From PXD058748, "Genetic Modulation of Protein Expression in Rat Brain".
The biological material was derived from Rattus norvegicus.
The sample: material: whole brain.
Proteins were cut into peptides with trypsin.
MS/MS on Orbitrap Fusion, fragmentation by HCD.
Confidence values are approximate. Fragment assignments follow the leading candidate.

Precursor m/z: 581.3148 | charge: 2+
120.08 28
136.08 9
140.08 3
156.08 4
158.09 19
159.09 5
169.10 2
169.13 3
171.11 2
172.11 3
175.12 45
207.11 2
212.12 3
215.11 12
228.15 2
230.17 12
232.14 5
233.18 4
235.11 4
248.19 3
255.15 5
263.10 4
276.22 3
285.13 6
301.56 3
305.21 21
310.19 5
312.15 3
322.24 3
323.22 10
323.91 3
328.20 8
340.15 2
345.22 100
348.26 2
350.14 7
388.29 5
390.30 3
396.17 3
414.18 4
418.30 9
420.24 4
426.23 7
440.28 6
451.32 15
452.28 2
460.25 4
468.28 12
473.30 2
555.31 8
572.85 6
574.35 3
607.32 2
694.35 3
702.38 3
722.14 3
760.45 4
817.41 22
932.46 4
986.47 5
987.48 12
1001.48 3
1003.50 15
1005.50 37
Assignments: 175.12 y1 +R, 232.14 y2 +G, 345.22 y3 +L, 460.25 y4 +D, 607.32 y5 +F, 694.35 y6 +S, 468.28 b1 +[TMTpro]-Y, 555.31 b2 +S, 702.38 b3 +F, 817.41 b4 +D, 158.09 y1-NH3, 215.11 y2-NH3, 328.20 y3-NH3, 440.28 a1, 171.11 int LG, 207.11 int SF-CO, 235.11 int SF, 263.10 int FD, 350.14 int SFD, 120.08 immonium F, 136.08 immonium Y, 305.21 tag ion
Ranked matches:
#1 [TMTpro]-YSFDLGR: 0.99
Modifications: a TMTpro tag on the N-terminus
Molecular formula: C47[13C]7H81N11[15N]2O15
Precursor mass error: -0.0 ppm
Share of listed intensity explained: 58%
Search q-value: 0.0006
Protein match: Noelin-3 (Olfm3, P63057)
Organism: Rattus norvegicus
Neutral mass: 1160.615 Da